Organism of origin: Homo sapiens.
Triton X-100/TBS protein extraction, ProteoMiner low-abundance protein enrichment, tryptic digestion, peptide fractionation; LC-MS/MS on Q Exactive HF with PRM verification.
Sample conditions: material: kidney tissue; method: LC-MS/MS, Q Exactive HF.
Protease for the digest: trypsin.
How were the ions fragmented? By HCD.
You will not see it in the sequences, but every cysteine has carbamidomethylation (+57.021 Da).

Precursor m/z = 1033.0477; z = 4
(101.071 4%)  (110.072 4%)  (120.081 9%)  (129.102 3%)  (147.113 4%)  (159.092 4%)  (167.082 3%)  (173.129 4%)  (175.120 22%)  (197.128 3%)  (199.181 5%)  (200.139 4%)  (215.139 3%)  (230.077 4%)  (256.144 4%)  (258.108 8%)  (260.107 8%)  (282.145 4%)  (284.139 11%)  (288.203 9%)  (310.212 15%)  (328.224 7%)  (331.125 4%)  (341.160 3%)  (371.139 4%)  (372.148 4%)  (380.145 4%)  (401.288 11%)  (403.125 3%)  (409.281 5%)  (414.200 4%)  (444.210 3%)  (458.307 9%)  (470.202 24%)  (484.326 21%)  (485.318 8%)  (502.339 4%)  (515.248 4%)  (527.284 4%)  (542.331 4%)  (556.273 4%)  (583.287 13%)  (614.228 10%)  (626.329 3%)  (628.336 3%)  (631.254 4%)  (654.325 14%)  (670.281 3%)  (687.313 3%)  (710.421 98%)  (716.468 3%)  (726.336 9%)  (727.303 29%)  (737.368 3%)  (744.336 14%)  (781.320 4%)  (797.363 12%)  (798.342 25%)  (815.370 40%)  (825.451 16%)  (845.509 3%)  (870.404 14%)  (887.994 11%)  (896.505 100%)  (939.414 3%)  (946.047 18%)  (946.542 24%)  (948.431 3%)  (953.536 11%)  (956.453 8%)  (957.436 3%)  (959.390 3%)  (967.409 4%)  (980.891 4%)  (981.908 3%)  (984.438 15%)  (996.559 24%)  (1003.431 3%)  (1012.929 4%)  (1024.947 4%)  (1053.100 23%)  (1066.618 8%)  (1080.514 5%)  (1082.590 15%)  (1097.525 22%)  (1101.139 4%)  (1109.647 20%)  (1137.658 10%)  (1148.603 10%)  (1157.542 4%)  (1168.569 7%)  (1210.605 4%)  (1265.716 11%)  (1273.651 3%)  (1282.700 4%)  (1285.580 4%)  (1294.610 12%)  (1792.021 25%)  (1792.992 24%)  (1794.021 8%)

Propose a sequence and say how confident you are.
QMQENLAPWGELATDNIILTVPTTNLQALKDPEPVLR - high, 99%

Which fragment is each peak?
896.505: y16++
710.421: y6
815.370: b7
727.303: b6-NH3
1792.021: y16
798.342: b7-NH3
946.542: y17++ 13C
996.559: y18++
470.202: internal PWGE
1053.100: y19++
175.120: y1
484.326: y4
1109.647: y20++
946.047: y17++
825.451: y7
310.212: internal PVL
654.325: internal PWGELA
744.336: b6
583.287: internal PWGEL
797.363: b7-H2O
887.994: y16-NH3++
953.536: y8
1265.716: y11
284.139: internal PW
1137.658: y10
614.228: b5-NH3
726.336: b6-H2O
288.203: y2
260.107: b2
1066.618: y9
258.108: internal QE
328.224: internal ILT
1080.514: b9-H2O
371.139: b3-NH3
331.125: internal TDN
527.284: internal PTTNL
101.071: a1
159.092: W immonium
230.077: internal DN
414.200: internal PTTN
1101.139: y20-NH3++
256.144: internal PW-CO
631.254: b5
341.160: internal PWG
444.210: internal TDNI
215.139: internal LT
197.128: internal VP

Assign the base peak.
The m/z 896.505 peak is y16++, meaning the last 16 residues (PTTNLQALKDPEPVLR), charge 2+.

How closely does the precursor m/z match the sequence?
The calculated m/z equals 1033.0464; accordingly, the error equals +1.2 ppm.

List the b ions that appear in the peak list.
b2, b5, b6 and b7.

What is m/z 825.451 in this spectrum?
m/z 825.451: y7, the last 7 residues (DPEPVLR), charge 1+.